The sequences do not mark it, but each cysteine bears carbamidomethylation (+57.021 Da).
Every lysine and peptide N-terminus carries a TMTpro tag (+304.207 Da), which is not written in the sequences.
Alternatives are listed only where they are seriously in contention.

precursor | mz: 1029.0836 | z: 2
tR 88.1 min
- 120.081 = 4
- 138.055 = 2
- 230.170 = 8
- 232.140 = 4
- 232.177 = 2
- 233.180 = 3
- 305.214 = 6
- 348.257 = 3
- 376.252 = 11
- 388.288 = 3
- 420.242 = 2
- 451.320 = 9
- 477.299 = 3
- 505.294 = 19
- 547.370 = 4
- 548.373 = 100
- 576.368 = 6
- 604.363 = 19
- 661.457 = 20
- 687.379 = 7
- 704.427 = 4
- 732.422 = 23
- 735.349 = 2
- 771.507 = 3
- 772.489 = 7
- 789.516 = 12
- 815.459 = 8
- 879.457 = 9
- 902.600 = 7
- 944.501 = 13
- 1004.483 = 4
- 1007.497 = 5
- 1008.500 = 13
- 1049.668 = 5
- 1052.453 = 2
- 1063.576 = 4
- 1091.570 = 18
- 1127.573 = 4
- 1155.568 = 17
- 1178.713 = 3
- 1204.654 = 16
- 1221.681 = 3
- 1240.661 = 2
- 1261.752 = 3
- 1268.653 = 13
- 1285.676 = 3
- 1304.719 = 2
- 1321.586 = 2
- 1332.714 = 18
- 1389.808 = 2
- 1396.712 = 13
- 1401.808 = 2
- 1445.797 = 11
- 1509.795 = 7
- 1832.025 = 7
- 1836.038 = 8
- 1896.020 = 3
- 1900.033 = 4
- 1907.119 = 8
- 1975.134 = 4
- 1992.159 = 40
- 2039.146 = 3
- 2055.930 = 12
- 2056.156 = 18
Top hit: AEVQM[Oxidation]EFIQLPK (confidence 99%)
Theoretical neutral mass: 2056.1524 Da
Error: +0.1 ppm
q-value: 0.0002
Protein match: Microtubule-associated protein 2 (Map2, P15146)
Position in protein: 1197-1208
Measured neutral mass: 2056.153 Da
Residues the ladder does not order: none
Peak labels: 451.320 [y1], 548.373 [y2], 661.457 [y3], 789.516 [y4], 902.600 [y5], 1049.668 [y6], 1178.713 [y7], 376.252 [b1], 505.294 [b2], 604.363 [b3], 732.422 [b4], 879.457 [b5], 1008.500 [b6], 1155.568 [b7], 1268.653 [b8], 1396.712 [b9], 1509.795 [b10], 771.507 [y4-H2O], 772.489 [y4-NH3], 1261.752 [y8-CH4SO], 1389.808 [y9-CH4SO], 815.459 [b5-CH4SO], 944.501 [b6-CH4SO], 1091.570 [b7-CH4SO], 1204.654 [b8-CH4SO], 1332.714 [b9-CH4SO], 1445.797 [b10-CH4SO], 348.257 [a1], 477.299 [a2], 576.368 [a3], 704.427 [a4], 1127.573 [a7], 1240.661 [a8], 120.081 [imm(F)], 305.214 [whole tag]

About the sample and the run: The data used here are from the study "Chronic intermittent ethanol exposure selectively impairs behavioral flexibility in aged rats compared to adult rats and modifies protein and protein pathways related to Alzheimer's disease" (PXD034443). Sample from Rattus norvegicus. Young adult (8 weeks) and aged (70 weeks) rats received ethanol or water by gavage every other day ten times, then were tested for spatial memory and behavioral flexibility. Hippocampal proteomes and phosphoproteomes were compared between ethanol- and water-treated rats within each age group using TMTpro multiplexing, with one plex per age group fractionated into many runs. Conditions of this sample: material: hippocampus; time: young adult (8 weeks old at start); tmt mix: ethanol gavage and water gavage rats; fraction: 2. Digested with trypsin. Mass spectrometer: Q Exactive HF.